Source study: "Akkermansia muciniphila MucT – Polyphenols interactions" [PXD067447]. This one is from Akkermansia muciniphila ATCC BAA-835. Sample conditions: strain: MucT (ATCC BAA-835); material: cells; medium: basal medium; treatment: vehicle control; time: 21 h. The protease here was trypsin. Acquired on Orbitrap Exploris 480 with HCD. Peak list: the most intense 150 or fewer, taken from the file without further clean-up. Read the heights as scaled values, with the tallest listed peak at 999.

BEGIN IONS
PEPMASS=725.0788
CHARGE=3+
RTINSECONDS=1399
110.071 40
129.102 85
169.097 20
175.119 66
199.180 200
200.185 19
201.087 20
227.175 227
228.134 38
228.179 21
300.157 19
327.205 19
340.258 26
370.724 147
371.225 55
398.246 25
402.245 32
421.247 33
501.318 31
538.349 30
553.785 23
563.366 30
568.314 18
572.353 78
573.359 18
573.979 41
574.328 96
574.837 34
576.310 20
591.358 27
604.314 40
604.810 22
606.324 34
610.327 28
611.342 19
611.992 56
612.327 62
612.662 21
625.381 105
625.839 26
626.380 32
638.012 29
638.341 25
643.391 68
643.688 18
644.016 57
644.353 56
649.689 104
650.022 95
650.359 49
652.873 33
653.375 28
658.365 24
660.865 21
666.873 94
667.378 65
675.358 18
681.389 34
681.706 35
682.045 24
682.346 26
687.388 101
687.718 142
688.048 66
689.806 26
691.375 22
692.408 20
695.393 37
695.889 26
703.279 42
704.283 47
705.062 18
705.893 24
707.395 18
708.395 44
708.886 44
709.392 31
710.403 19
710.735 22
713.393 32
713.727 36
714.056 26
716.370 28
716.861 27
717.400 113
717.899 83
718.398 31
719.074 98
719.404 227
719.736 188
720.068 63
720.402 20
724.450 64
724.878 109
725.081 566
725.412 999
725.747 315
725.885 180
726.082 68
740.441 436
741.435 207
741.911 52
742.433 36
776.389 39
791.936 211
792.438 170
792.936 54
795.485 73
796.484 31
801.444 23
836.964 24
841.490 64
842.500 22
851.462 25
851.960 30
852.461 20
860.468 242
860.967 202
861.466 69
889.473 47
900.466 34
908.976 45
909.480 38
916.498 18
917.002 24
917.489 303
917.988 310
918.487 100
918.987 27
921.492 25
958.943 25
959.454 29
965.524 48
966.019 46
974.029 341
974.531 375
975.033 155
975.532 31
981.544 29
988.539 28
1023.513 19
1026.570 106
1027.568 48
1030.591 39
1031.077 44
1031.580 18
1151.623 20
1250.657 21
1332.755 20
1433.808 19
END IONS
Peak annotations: {"110.071": "H immonium", "169.097": "PA internal", "175.119": "y1", "199.180": "a2", "200.185": "a2 isotope", "227.175": "b2", "228.134": "LN internal", "228.179": "b2 isotope", "327.205": "VIN internal", "340.258": "b3", "370.724": "y7^2", "371.225": "y7^2 isotope", "402.245": "y3", "421.247": "y8^2", "501.318": "y4", "563.366": "a5", "572.353": "y5", "573.359": "y5 isotope", "574.328": "b10^2", "591.358": "b5", "611.992": "y17^3", "612.327": "y17^3 isotope", "612.662": "y17^3 2nd isotope", "643.391": "y6", "649.689": "y18^3", "650.022": "y18^3 isotope", "650.359": "y18^3 2nd isotope", "658.365": "b12-17^2", "666.873": "b12^2", "667.378": "b12^2 isotope", "687.388": "y19^3", "687.718": "y19^3 isotope", "688.048": "y19^3 2nd isotope", "692.408": "b6", "705.893": "y13^2", "708.395": "b13-18^2", "708.886": "b13-17^2", "709.392": "b13-17^2 isotope", "717.400": "b13^2", "717.899": "b13^2 isotope", "718.398": "b13^2 2nd isotope", "719.074": "precursor-18^3", "719.404": "precursor-17^3", "719.736": "precursor-17^3 isotope", "720.068": "precursor-17^3 2nd isotope", "720.402": "precursor-17^3 3rd isotope", "725.081": "precursor^3", "725.412": "precursor^3 isotope", "725.747": "precursor^3 2nd isotope", "726.082": "precursor^3 3rd isotope", "740.441": "y7", "791.936": "y15^2", "792.438": "y15^2 isotope", "792.936": "y15^2 2nd isotope", "801.444": "b15^2", "836.964": "b16^2", "841.490": "y8", "842.500": "y8 isotope", "851.462": "y16-18^2", "851.960": "y16-17^2", "852.461": "y16-17^2 isotope", "860.468": "y16^2", "860.967": "y16^2 isotope", "861.466": "y16^2 2nd isotope", "908.976": "y17-17^2", "909.480": "y17-17^2 isotope", "917.489": "y17^2", "917.988": "y17^2 isotope", "918.487": "y17^2 2nd isotope", "918.987": "y17^2 3rd isotope", "965.524": "y18-17^2", "966.019": "y18-17^2 isotope", "974.029": "y18^2", "974.531": "y18^2 isotope", "975.033": "y18^2 2nd isotope", "975.532": "y18^2 3rd isotope", "1026.570": "y10", "1027.568": "y10 isotope", "1332.755": "b12"}
ID: ILLNHTARLDGQTPAAVINR
Chance of being right: 99%
PTMs: none
Bonds covered: 15 of 19
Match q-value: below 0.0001
From protein: ATPase associated with various cellular activities AAA_3 (Amuc_1170, B2URB0)
Protein positions: 300-319
Precursor neutral mass: 2172.215 Da
Likely co-fragmented peptide: KKYDEELDGNGEAVSHLLR [z=3] - y4 538.349, y5 625.381, y6 724.450, y7 795.485, y9 981.544